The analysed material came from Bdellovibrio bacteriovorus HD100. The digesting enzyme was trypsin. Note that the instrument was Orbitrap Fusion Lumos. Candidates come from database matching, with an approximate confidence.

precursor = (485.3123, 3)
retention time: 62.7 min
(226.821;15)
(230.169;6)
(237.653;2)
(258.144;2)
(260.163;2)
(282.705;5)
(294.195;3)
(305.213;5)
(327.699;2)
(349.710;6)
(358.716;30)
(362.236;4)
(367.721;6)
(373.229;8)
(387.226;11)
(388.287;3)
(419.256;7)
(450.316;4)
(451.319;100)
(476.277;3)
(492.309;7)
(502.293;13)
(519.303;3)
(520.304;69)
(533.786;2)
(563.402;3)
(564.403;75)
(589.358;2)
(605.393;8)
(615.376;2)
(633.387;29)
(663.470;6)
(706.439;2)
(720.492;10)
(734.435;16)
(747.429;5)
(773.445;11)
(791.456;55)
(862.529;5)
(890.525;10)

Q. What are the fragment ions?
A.
451.32,y1
564.40,y2
520.30,b3
791.46,b6
633.39,b4
734.44,b5
502.29,b3-H2O
773.45,b6-H2O
720.49,y4
890.53,b7
605.39,a4
492.31,a3
419.26,b2
663.47,y3
862.53,a7
282.71,y2++
305.21,intact tag
362.24,b1
706.44,a5
615.38,b4-H2O
258.14,int(TGV)

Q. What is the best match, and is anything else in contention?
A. {"(tmtpro)-GGTLTGVIK(tmtpro)": "99%"}

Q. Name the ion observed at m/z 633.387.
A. The peak at m/z 633.387 is b4: the first 4 residues (GGTL), charge 1+.